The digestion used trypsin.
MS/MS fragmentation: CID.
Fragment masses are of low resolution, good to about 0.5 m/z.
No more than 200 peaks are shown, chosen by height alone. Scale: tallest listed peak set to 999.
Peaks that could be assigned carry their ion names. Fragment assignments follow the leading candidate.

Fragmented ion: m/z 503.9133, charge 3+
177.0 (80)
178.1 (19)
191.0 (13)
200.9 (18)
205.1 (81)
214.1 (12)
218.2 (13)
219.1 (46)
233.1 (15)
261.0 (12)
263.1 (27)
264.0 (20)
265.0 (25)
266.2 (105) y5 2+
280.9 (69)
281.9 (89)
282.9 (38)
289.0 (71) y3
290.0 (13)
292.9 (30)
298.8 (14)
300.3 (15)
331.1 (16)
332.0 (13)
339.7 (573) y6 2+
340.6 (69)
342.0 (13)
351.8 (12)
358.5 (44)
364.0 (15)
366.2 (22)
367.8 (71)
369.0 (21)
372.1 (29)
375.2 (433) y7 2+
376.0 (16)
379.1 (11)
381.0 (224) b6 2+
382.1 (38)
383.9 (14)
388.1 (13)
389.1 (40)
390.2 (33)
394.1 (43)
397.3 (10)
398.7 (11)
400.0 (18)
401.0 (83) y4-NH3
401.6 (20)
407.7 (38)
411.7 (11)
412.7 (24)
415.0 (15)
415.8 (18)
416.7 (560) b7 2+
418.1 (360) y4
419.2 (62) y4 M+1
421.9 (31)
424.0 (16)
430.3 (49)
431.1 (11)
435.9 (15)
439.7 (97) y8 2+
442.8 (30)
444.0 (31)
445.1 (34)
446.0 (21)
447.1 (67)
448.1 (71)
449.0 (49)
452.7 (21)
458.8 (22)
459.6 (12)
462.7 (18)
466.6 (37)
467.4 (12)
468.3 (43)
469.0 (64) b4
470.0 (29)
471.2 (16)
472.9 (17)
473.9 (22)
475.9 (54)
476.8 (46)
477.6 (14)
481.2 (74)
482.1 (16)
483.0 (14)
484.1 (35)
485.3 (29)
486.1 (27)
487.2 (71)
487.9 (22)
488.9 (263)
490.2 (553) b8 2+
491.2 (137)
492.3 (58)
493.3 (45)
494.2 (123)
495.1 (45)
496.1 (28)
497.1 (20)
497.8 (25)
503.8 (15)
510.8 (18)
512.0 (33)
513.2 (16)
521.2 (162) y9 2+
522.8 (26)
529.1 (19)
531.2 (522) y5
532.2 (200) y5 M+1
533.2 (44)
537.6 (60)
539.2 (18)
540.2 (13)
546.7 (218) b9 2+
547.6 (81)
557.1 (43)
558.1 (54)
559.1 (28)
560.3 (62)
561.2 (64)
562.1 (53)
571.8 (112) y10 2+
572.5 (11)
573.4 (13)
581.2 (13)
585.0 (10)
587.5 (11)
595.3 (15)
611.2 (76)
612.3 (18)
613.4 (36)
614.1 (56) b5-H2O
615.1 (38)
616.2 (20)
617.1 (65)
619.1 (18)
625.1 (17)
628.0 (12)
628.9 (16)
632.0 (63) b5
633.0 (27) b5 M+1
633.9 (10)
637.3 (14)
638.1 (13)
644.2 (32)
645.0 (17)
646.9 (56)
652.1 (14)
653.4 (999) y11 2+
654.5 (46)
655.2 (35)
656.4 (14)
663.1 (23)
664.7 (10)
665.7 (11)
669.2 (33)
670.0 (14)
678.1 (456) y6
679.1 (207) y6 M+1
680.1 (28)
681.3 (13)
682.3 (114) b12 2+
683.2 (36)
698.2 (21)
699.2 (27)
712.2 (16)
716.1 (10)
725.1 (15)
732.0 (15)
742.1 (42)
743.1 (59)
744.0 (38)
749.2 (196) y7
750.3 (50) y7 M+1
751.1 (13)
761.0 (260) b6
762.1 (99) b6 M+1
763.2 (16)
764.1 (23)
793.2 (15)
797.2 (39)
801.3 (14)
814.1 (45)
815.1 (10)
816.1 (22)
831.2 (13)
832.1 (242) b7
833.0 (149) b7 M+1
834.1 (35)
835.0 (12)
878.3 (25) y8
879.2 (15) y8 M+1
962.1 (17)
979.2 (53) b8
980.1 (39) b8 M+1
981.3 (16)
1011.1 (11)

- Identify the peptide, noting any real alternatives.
  GFYTYEAFIEAAK
Estimated confidence: 99%
Runners-up: none found

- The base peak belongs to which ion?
  What appears at m/z 653.4 is y11 2+, namely the last 11 residues (YTYEAFIEAAK), charge 2+.

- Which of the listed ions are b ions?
  b4, b5, b6, b7, b8, b9 and b12.